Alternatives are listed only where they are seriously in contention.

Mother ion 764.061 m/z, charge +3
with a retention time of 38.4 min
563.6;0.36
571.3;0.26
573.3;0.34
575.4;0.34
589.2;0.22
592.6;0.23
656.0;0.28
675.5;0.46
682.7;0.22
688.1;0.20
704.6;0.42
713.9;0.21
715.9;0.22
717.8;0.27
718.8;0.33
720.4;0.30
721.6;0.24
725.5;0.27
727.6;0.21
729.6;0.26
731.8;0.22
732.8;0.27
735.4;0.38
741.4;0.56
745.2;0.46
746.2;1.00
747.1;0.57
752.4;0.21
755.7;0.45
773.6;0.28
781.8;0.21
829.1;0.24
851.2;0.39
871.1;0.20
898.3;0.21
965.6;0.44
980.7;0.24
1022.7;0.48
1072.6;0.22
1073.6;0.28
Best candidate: VFNEVGVKFEYEEALELFK
Assignment confidence: 0.90
Modified residues: none
Calculated monoisotopic mass: 2289.1569 Da
Share of listed intensity explained: 26%
Bonds covered: 7 of 18
Protein match: Trimethylamine methyltransferase (B2M23_02255, A0AAC9QRJ9)
Location: 26-44
Taxon: Eubacterium limosum
Observed mass: 2289.161 Da
Stretches of unproven order: V1-F2, E4-V5, G6-V7, K8-E10, Y11-E13, A14-F18
Identified fragments: y17²⁺ = 1022.7; b7 = 745.2; y16²⁺ = 965.6; y14²⁺ = 851.2; b10²⁺ = 575.4; y6 = 720.4; y12²⁺ = 773.6; y9²⁺ or b5-H2O = 571.3; b18²⁺ = 1072.6; b5 = 589.2

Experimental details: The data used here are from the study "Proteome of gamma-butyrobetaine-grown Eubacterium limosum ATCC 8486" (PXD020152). The origin of the sample is Eubacterium limosum. Experimental condition: strain: ATCC 8486; genome: CP019962.1; material: cells; treatment: gamma-butyrobetaine as growth substrate; dose: 50 mM; medium: defined anaerobic low salt medium. Peptides were generated by digestion with trypsin. Acquisition was done on Orbitrap Fusion. Fragments were measured at unit resolution, so match them within 0.5 m/z.